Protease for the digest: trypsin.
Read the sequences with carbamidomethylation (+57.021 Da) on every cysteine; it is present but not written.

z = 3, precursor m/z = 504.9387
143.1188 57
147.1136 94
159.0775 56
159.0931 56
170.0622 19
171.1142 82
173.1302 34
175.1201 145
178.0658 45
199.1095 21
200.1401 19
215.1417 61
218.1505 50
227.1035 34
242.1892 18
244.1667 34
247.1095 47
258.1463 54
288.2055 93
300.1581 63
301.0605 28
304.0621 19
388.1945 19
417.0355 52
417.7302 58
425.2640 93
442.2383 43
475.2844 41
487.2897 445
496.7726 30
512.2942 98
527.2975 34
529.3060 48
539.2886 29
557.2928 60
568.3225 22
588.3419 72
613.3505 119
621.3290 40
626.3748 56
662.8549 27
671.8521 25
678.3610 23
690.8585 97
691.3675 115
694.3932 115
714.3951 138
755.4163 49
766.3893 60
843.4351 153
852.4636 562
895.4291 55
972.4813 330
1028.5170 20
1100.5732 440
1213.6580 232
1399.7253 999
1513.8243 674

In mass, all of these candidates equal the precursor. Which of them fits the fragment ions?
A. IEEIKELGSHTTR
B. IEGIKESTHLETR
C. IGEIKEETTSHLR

Candidate C, IGEIKEETTSHLR. Ion matches (b and y): 3 for A, 7 for B and 14 for C.

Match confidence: high
Labelled peaks: [(143.1188, "a2"), (171.1142, "b2"), (175.1201, "y1"), (242.1892, "internal-IK"), (258.1463, "internal-KE"), (288.2055, "y2"), (300.1581, "b3"), (425.2640, "y3"), (512.2942, "y4"), (613.3505, "y5"), (662.8549, "y11-H2O^2+"), (671.8521, "y11^2+"), (691.3675, "y12-H2O^2+"), (714.3951, "y6"), (843.4351, "y7"), (972.4813, "y8"), (1100.5732, "y9"), (1213.6580, "y10"), (1399.7253, "y12")]